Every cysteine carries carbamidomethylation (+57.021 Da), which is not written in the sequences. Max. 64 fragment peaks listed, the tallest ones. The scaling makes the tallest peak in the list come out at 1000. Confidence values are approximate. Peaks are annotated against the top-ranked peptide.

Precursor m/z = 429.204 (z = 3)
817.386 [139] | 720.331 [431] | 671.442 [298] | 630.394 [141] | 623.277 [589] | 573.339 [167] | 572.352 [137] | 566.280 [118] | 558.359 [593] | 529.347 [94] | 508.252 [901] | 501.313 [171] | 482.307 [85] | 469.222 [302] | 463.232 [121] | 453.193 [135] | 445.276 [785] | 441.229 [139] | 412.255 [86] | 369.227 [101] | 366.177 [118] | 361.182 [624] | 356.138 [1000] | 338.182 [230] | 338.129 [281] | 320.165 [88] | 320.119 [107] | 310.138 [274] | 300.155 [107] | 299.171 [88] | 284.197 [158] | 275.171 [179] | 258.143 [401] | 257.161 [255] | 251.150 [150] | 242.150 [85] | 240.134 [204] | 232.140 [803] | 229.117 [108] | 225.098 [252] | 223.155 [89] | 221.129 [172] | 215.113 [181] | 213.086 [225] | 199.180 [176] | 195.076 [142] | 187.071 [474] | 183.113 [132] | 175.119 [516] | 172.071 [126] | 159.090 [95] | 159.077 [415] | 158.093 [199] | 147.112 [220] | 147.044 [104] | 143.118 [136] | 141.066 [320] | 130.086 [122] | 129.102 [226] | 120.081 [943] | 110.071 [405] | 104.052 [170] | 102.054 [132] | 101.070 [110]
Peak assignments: y1 at 175.119; y2 at 232.140; y3 at 361.182; y4 at 508.252; y5 at 623.277; y6 at 720.331; y7 at 817.386; b3 at 356.138; b4 at 469.222; b5 at 566.280; y1-NH3 at 158.093; y2-NH3 at 215.113; b3-H2O at 338.129; a4 at 441.229; int EG-CO at 159.077; int EG at 187.071; int PD at 213.086; int HL-CO at 223.155; int SH at 225.098; int HL at 251.150; int PPD at 310.138; int SHL at 338.182; immonium E at 102.054; immonium M at 104.052; immonium H at 110.071; immonium F at 120.081
Putative IDs: {"MSHLPPDFEGR": "99%"}
Monoisotopic mass: 1284.5921 Da | Intensity explained: 59% | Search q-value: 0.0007 | Measured neutral mass: 1284.590 Da

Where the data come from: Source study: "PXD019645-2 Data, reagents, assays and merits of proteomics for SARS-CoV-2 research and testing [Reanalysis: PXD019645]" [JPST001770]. Proteolysis was carried out with trypsin. The spectra were recorded on Orbitrap Fusion Lumos.